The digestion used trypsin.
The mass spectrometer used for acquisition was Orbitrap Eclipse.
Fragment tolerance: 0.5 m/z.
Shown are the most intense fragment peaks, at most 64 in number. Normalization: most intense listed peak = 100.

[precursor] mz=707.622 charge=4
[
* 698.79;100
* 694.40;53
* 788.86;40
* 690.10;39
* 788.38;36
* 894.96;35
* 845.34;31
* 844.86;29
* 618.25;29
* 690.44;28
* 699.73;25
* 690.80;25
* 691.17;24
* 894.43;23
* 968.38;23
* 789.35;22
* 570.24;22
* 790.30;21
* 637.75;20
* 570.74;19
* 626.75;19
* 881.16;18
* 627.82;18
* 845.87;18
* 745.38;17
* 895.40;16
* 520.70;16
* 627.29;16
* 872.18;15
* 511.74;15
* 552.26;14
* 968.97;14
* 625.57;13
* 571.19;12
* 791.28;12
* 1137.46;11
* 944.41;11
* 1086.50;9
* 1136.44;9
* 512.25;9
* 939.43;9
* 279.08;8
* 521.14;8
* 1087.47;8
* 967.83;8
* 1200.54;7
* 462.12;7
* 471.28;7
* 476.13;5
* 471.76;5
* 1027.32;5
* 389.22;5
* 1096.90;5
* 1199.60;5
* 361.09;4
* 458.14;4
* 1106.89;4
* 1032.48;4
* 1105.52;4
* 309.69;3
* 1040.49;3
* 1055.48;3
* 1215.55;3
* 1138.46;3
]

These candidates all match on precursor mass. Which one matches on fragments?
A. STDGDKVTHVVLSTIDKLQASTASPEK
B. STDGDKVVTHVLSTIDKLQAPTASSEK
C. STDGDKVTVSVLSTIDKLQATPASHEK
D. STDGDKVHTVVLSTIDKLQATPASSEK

Answer: D, STDGDKVHTVVLSTIDKLQATPASSEK. b and y ion matches: 16 for A, 15 for B, 5 for C and 20 for D.

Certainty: 0.99
Fragment ions:
309.69,y6^2
361.09,b4
458.14,b5-H2O
471.28,b9^2
476.13,b5
570.24,b11^2
618.25,y6
626.75,b12^2
637.75,y12^2 or b18^3
694.40,y13^2
745.38,y14^2
788.86,y15^2
845.34,y16^2
894.96,y17^2
944.41,y18^2
1040.49,b10
1105.52,b21^2